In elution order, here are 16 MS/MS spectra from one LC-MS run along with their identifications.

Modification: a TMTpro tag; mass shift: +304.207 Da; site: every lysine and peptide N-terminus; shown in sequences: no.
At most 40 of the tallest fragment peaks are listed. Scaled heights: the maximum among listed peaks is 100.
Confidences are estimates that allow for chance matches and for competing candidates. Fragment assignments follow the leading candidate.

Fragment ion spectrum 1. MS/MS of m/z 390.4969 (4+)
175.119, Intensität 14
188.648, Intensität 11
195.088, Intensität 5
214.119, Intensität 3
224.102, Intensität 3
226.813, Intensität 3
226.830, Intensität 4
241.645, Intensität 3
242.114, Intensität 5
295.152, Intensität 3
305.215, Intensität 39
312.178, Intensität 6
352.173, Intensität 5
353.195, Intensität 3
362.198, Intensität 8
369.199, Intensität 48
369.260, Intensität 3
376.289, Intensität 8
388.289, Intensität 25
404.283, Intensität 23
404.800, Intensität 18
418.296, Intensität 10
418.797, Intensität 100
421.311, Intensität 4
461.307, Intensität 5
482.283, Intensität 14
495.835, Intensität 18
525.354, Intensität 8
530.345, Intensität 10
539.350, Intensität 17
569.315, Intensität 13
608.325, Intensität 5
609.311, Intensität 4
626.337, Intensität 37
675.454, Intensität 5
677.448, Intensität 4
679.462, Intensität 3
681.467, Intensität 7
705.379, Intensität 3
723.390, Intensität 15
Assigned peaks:
- b2(2+), 418.80
- y3, 369.20
- whole tag, 305.22
- y6, 626.34
- b1, 404.28
- b4(2+), 495.84
- b5(2+), 539.35
- y7, 723.39
- y4, 482.28
- y1, 175.12
- y5, 569.32
- b5-H2O(2+), 530.35
- a1, 376.29
- y7(2+), 362.20
- y2, 312.18
- internal GH, 195.09
- y3-NH3, 352.17
- y6-H2O, 608.33
- internal PGS, 242.11
- y6-NH3, 609.31
- y4(2+), 241.65
- y7-H2O(2+), 353.20
- y7-H2O, 705.38
- y2-NH3, 295.15
- internal PGS-H2O, 224.10
Shortlist:
* VKPGSLGHR	secure, 99%

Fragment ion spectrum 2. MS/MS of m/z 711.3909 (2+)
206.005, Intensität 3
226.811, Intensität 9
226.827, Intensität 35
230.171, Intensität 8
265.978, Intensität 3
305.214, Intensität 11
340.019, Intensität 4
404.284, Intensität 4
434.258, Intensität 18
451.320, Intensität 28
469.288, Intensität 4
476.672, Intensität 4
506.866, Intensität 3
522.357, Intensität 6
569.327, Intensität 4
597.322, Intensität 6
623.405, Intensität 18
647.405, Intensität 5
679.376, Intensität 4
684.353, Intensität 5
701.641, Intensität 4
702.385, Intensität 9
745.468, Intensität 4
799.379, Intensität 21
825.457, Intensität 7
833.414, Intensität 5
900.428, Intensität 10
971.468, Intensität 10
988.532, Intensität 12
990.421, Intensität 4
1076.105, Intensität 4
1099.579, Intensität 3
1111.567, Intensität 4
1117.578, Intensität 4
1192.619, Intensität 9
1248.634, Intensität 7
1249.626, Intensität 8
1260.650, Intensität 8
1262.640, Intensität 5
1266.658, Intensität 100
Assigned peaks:
- y1, 451.32
- b4, 799.38
- y3, 623.41
- b1, 434.26
- y6, 988.53
- whole tag, 305.21
- b5, 900.43
- b6, 971.47
- prec-H2O(2+), 702.39
- y5, 825.46
- b2, 597.32
- y2, 522.36
- b3, 684.35
- a2, 569.33
Shortlist:
* EYSDTAK	secure, 99%

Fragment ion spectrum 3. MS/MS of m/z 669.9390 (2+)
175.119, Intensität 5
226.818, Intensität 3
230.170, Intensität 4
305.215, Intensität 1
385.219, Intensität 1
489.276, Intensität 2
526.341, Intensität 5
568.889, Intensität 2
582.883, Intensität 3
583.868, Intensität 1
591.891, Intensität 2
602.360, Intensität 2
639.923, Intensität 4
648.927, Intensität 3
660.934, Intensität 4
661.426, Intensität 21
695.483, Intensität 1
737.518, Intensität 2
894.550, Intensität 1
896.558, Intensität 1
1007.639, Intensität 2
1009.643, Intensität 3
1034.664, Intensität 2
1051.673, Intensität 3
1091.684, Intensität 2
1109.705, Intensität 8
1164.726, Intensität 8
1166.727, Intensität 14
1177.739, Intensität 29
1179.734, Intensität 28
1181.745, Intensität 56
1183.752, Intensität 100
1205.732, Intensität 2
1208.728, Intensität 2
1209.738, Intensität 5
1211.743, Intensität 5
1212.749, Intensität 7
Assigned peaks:
- prec-NH3(2+), 661.43
- y1, 175.12
- b5(2+), 526.34
- prec-H2O(2+), 660.93
- b6(2+), 582.88
- b5, 1051.67
- b1, 737.52
- y5, 489.28
- y6, 602.36
- y4-NH3, 385.22
- whole tag, 305.22
Shortlist:
* KLSGGIR	probable, 85%
* none of these	outside chance, 15%

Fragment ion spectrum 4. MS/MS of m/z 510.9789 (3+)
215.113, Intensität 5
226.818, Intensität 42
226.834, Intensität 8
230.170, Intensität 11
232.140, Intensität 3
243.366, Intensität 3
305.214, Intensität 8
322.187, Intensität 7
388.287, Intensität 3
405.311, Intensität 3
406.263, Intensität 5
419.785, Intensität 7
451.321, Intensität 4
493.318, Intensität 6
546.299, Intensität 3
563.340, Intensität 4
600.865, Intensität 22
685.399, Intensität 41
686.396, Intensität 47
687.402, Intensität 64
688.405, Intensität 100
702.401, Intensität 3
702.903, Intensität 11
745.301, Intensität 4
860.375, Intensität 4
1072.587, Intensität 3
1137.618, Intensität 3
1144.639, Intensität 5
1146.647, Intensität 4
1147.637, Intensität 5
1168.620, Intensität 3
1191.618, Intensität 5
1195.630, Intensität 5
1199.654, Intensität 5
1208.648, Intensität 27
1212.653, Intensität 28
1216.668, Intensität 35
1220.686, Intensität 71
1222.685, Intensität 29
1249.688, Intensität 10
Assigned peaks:
- b5(2+), 600.87
- whole tag, 305.21
- b2(2+), 419.79
- b3(2+), 493.32
- b1, 406.26
- y2-NH3, 215.11
- y7(2+), 563.34
- y2, 232.14
- y5, 546.30
Shortlist:
* TKFTNVGR	probable, 90%

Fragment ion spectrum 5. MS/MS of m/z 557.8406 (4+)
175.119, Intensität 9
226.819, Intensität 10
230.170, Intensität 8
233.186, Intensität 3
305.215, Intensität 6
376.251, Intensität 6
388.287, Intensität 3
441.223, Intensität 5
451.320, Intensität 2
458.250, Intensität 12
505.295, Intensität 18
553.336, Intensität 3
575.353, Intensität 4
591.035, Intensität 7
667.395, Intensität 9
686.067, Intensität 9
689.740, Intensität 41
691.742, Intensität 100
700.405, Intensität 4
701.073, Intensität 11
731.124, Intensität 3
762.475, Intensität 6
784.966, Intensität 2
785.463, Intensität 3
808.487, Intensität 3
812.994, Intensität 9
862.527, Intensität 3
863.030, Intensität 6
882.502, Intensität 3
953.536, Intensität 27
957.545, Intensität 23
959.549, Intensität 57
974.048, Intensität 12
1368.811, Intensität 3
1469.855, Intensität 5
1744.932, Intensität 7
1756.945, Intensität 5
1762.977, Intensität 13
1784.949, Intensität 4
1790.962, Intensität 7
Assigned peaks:
- b2, 505.30
- y3, 458.25
- y1, 175.12
- y9(2+), 812.99
- b9(3+), 591.04
- b1, 376.25
- whole tag, 305.22
- y8(2+), 762.48
- y3-NH3, 441.22
- y10(3+), 575.35
- prec-H2O(4+), 553.34
- y10(2+), 862.53
Shortlist:
* AEVTGSGKKPWR	secure, 99%

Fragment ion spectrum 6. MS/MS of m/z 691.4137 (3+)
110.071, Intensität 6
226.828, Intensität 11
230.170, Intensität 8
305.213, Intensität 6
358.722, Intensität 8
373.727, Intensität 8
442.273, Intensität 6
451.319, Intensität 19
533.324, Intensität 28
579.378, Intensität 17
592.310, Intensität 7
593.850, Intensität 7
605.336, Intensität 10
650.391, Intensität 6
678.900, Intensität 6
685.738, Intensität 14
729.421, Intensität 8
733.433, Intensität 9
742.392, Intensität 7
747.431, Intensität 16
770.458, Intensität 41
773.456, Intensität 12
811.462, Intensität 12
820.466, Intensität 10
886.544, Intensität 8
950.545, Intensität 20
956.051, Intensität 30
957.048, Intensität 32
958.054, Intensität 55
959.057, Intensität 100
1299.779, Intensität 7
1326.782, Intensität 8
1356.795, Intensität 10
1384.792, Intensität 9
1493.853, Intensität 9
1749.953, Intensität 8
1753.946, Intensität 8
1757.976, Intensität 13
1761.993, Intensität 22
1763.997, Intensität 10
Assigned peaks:
- y11(2+), 770.46
- b2, 533.32
- y1, 451.32
- y2, 579.38
- b11(2+), 747.43
- prec-NH3(3+), 685.74
- y4, 773.46
- b12(2+), 811.46
- b10, 1356.80
- b11, 1493.85
- y10-NH3(2+), 733.43
- y3(2+), 358.72
- b4-NH3, 729.42
- b4(2+), 373.73
- y5, 886.54
- y9, 1326.78
- b8(2+), 593.85
- b9, 1299.78
- b9(2+), 650.39
- whole tag, 305.21
- Imm-H, 110.07
- b10(2+), 678.90
Shortlist:
* LDGRPVMIIGHQK	secure, 99%

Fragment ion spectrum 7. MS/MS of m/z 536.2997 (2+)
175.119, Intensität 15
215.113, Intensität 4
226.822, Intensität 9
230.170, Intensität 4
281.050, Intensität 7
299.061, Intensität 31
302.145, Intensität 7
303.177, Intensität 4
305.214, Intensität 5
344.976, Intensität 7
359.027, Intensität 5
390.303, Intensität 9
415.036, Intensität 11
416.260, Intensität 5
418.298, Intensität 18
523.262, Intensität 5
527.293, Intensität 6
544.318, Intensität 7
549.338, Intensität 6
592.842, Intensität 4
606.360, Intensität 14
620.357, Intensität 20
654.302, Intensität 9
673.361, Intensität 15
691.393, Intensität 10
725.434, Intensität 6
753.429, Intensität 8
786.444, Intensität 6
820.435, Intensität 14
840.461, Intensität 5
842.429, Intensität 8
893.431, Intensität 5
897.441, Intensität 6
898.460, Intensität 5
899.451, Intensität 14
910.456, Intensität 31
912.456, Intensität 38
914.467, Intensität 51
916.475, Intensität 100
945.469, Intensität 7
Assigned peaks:
- b1, 418.30
- y1, 175.12
- b3, 606.36
- a1, 390.30
- y6, 654.30
- b4, 753.43
- y3-NH3, 302.15
- prec-H2O(2+), 527.29
- a4, 725.43
- b2, 549.34
- y5, 523.26
- whole tag, 305.21
- b5, 840.46
- y2-NH3, 215.11
Shortlist:
* LMGFSGR	secure, 99%

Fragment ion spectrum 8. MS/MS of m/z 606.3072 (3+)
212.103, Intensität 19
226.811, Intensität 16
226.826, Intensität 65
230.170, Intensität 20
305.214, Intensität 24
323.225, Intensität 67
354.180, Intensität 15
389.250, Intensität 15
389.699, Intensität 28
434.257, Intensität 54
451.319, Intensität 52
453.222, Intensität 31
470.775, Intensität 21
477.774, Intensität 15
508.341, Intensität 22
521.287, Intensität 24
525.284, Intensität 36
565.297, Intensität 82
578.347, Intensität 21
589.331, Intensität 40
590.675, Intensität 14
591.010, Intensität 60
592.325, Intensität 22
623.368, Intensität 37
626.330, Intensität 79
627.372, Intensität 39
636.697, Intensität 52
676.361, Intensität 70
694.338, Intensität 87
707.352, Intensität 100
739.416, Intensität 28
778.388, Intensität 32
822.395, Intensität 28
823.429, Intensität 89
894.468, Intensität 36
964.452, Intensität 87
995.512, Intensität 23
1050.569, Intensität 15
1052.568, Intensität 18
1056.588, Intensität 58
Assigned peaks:
- y7, 823.43
- b3, 694.34
- b2, 565.30
- y6, 676.36
- b1, 434.26
- y5, 589.33
- y8, 894.47
- b4, 822.40
- whole tag, 305.21
- y9, 995.51
- y3, 389.25
Shortlist:
* EMEQTAFSAELTR	secure, 99%

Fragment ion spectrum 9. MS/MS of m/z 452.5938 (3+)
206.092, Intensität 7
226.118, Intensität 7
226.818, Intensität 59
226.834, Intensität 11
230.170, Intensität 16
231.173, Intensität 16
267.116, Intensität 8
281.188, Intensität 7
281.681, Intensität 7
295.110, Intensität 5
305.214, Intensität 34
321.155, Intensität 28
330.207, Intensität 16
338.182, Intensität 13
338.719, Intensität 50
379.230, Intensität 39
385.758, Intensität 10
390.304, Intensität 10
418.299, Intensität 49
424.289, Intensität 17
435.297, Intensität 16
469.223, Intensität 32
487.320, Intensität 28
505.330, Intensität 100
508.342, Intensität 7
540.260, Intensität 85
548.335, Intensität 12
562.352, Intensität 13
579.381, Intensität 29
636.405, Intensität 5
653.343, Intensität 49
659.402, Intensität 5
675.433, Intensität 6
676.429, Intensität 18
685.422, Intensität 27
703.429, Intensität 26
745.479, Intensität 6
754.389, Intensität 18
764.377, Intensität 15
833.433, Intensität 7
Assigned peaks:
- b2, 505.33
- y4, 540.26
- b1, 418.30
- y5, 653.34
- whole tag, 305.21
- y3, 469.22
- y2-NH3, 321.16
- b2-H2O, 487.32
- b4-H2O, 685.42
- b4, 703.43
- y6, 754.39
- y2, 338.18
- a1, 390.30
- internal MY-CO, 267.12
- y7-H2O, 833.43
- a4, 675.43
- internal MY, 295.11
Shortlist:
* LSPTLAMYR	secure, 99%

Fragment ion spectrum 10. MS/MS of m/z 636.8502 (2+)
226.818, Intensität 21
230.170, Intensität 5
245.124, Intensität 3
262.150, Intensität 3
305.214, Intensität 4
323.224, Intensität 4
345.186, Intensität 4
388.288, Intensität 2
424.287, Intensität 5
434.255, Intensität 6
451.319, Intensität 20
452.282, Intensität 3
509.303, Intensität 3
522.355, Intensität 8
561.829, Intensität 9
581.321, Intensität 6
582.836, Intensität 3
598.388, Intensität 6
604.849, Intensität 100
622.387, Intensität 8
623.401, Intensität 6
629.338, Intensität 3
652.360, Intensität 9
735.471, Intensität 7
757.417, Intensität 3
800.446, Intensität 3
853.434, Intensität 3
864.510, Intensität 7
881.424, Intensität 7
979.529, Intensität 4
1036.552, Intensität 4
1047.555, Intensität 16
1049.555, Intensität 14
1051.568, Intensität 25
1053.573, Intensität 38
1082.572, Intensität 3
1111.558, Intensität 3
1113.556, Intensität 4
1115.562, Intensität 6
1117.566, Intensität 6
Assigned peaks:
- prec-CH4SO(2+), 604.85
- b3, 622.39
- b5, 864.51
- b4, 735.47
- a1, 424.29
- y3-CH4SO, 345.19
- whole tag, 305.21
- b1, 452.28
- y2-NH3, 245.12
- y2, 262.15
- b2, 509.30
- y7-CH4SO, 757.42
Shortlist:
* FGLLEM[Oxidation]SR	probable, 90%

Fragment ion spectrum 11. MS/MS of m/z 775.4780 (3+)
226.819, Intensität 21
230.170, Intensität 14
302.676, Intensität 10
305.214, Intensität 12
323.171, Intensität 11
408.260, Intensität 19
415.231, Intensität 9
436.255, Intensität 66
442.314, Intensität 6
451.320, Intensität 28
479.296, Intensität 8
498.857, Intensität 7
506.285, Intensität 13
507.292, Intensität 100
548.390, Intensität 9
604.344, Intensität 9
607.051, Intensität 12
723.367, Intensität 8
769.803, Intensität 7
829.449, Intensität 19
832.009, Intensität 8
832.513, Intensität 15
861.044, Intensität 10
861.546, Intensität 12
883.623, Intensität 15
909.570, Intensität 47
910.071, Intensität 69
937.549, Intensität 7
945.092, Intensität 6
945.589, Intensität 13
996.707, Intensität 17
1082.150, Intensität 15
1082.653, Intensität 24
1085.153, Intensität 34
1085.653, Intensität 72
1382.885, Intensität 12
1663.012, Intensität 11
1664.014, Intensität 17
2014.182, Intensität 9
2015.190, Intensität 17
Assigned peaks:
- b2, 507.29
- y11(2+) iso1, 910.07
- b1, 436.26
- y11(2+), 909.57
- y1, 451.32
- a1, 408.26
- b5, 829.45
- y3, 996.71
- y2, 883.62
- y12(2+) iso1, 945.59
- y10(2+) iso1, 861.55
- whole tag, 305.21
- y7, 1382.89
- internal PPQ, 323.17
- y10(2+), 861.04
- y4(2+), 548.39
- b3, 604.34
- a2, 479.30
- y3(2+), 498.86
- prec-NH3(3+), 769.80
- b12(2+), 937.55
- y2(2+), 442.31
- y12(2+), 945.09
Shortlist:
* MAPPQISAEVLKK	secure, 99%

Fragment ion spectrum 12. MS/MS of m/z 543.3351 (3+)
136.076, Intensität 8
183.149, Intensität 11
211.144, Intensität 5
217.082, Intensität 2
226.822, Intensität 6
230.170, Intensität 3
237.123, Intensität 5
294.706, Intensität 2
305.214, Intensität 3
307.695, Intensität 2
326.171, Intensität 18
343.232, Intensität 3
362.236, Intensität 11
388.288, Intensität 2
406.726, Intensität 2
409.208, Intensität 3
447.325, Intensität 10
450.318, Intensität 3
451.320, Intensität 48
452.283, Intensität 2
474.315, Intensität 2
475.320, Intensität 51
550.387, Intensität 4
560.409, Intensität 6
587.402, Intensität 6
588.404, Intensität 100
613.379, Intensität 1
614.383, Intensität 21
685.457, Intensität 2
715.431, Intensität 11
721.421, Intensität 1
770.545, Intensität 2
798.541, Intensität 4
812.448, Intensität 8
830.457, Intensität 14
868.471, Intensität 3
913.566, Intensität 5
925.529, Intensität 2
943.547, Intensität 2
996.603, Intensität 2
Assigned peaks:
- b3, 588.40
- b2, 475.32
- y1, 451.32
- y2, 614.38
- internal PID, 326.17
- y4, 830.46
- b1, 362.24
- y3, 715.43
- internal LP-CO, 183.15
- a2, 447.33
- Imm-Y, 136.08
- y4-H2O, 812.45
- a3, 560.41
- internal LP, 211.14
- b6, 913.57
- b5, 798.54
- whole tag, 305.21
- y2(2+), 307.70
- y5, 943.55
- internal DT, 217.08
- y4-H2O(2+), 406.73
- b7-H2O, 996.60
- y5-H2O, 925.53
- a5, 770.55
- b4, 685.46
Shortlist:
* GILPIDTYK	secure, 99%

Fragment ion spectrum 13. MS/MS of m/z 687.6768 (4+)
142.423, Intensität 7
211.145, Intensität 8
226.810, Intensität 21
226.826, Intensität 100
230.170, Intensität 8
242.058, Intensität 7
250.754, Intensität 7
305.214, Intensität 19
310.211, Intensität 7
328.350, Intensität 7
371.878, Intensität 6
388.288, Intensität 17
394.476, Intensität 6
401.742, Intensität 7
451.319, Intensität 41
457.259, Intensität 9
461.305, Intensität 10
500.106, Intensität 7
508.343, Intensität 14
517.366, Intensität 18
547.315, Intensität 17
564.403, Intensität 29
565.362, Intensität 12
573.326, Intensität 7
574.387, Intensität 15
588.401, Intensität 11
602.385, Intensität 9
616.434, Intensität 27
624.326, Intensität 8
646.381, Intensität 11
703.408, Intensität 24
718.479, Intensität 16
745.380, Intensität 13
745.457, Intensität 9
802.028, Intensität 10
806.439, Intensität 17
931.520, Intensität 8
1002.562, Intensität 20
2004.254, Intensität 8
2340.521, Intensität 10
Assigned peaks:
- y1, 451.32
- b5, 703.41
- whole tag, 305.21
- b3, 547.32
- y4, 718.48
- y2, 508.34
- b4, 646.38
- y9(2+), 802.03
- b7, 931.52
Shortlist:
* GNAVGVELTPLEKLPIGK	probable, 90%

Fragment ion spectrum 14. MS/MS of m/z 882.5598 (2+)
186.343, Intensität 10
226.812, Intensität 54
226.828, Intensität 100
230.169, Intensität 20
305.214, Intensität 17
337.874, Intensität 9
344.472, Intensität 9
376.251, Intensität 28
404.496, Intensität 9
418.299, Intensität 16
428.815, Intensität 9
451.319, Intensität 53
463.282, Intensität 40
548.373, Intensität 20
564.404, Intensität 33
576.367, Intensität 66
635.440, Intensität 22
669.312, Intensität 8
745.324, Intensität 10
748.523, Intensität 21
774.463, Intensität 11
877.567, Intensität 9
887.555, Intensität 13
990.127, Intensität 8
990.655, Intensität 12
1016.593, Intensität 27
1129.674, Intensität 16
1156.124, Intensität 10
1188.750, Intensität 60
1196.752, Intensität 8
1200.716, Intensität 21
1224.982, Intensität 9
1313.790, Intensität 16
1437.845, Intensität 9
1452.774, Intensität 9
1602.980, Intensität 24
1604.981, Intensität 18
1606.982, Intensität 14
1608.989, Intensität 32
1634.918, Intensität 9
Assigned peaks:
- b3, 576.37
- y8, 1188.75
- y1, 451.32
- b2, 463.28
- y2, 564.40
- b1, 376.25
- b7, 1016.59
- y3, 635.44
- b9, 1200.72
- y4, 748.52
- a3, 548.37
- whole tag, 305.21
- b8, 1129.67
- b10, 1313.79
- b6, 887.56
- y6, 990.66
- b5, 774.46
- y5, 877.57
Shortlist:
* ASLPTIELALK	secure, 99%

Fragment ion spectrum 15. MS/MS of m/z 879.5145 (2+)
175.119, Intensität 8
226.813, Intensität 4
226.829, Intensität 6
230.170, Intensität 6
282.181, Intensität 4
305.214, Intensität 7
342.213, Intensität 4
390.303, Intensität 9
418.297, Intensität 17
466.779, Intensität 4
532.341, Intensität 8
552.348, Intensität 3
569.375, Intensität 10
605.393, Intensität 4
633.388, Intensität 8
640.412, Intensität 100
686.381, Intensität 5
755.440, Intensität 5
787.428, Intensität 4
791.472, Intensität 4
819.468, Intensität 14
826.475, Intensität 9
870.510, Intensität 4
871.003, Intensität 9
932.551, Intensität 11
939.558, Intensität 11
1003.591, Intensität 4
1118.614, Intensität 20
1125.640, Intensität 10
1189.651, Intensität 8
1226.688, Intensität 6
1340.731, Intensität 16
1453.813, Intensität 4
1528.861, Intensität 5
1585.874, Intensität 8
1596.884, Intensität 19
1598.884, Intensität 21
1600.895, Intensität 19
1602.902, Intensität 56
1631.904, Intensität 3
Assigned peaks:
- y6, 640.41
- b7, 1118.61
- b1, 418.30
- y12, 1340.73
- b4, 819.47
- y9, 939.56
- b5, 932.55
- y10, 1125.64
- y5, 569.38
- a1, 390.30
- y8, 826.48
- prec-NH3(2+), 871.00
- y1, 175.12
- b8, 1189.65
- b3, 633.39
- b2, 532.34
- whole tag, 305.21
- y11, 1226.69
- y7, 755.44
- a4, 791.47
- b6, 1003.59
- prec-H2O(2+), 870.51
- a3, 605.39
- y3-NH3, 342.21
- internal API, 282.18
- y5-NH3, 552.35
Shortlist:
* LNTWIADAPIALR	secure, 99%

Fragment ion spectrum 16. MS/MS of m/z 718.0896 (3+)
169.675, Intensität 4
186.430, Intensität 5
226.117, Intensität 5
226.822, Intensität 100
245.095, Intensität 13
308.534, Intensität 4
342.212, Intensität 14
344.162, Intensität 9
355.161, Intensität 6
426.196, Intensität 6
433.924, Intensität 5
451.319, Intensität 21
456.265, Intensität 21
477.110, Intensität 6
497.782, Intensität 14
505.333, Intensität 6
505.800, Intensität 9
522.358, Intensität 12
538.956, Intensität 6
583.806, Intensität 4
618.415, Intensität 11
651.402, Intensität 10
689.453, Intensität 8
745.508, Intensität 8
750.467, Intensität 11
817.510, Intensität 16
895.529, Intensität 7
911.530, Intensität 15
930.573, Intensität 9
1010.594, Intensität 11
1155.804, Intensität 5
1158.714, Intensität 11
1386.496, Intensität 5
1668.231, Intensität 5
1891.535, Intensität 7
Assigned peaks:
- y1, 451.32
- b5, 817.51
- y6(2+), 497.78
- y2, 522.36
- b8, 1158.71
- b3, 618.42
- y4, 750.47
- y3, 651.40
- internal PM[Oxidation]V, 344.16
- b4, 689.45
- b2, 505.33
Shortlist:
* VTLAQLLDPM[Oxidation]VEAK	secure, 99%

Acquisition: Enzyme used for proteolysis: trypsin. Recorded on Orbitrap Fusion Lumos.